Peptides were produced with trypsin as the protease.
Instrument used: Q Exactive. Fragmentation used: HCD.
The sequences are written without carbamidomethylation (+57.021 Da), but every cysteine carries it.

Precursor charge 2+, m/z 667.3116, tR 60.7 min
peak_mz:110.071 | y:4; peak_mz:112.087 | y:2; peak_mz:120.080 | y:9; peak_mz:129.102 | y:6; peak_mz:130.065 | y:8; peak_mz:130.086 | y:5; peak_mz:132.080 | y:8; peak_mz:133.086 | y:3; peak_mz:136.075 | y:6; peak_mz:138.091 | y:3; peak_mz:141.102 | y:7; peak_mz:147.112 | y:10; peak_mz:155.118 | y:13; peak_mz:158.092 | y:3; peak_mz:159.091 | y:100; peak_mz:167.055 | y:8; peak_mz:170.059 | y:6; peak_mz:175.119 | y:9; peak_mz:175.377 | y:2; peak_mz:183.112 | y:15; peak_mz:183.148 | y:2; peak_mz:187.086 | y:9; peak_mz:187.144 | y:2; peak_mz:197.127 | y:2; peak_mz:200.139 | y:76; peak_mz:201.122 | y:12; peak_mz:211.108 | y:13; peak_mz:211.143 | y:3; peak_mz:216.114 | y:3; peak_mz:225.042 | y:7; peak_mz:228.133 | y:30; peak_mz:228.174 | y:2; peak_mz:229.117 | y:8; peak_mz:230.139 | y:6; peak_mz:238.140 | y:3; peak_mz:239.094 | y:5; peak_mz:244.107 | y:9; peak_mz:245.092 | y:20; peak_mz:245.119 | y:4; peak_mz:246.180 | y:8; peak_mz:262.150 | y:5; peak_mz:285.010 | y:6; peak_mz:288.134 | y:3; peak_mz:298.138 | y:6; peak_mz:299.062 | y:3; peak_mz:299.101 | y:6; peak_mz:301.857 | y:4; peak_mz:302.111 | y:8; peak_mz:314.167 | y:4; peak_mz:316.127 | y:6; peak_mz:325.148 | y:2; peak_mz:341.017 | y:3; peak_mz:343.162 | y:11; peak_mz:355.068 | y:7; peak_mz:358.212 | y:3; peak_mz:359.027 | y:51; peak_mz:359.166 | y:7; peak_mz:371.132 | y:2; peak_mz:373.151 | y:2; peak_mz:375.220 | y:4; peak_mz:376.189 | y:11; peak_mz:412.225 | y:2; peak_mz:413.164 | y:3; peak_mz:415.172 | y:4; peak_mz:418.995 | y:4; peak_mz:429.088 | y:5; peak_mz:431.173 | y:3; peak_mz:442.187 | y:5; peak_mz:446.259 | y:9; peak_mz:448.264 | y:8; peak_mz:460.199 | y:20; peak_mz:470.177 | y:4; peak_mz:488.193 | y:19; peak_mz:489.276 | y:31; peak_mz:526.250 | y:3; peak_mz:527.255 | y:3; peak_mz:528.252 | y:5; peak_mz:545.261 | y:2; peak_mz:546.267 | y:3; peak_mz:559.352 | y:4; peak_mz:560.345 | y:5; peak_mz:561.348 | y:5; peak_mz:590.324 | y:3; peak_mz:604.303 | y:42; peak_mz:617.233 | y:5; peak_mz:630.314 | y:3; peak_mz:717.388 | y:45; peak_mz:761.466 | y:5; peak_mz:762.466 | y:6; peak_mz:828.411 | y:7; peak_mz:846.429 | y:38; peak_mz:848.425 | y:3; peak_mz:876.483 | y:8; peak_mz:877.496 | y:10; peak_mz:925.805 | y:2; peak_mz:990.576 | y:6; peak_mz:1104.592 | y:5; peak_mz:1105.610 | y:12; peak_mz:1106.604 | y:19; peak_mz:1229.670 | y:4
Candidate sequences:
1. FN[Ammonia-loss]GWELDINSR (75%)
Precursor neutral mass: 1332.609 Da
Peak identities: {"imm(R-NH3)": 112.087, "imm(F)": 120.080, "y1-NH3": 158.092, "imm(W)": 159.091, "y1": 175.119, "b2": 245.092, "y2": 262.150, "b3": 302.111, "internal DIN": 343.162, "y3-NH3": 359.166, "internal GWE": 373.151, "y3": 376.189, "a4": 460.199, "b4-H2O": 470.177, "b4": 488.193, "y4": 489.276, "y5": 604.303, "b5": 617.233, "y6": 717.388, "y7-H2O": 828.411, "y7": 846.429}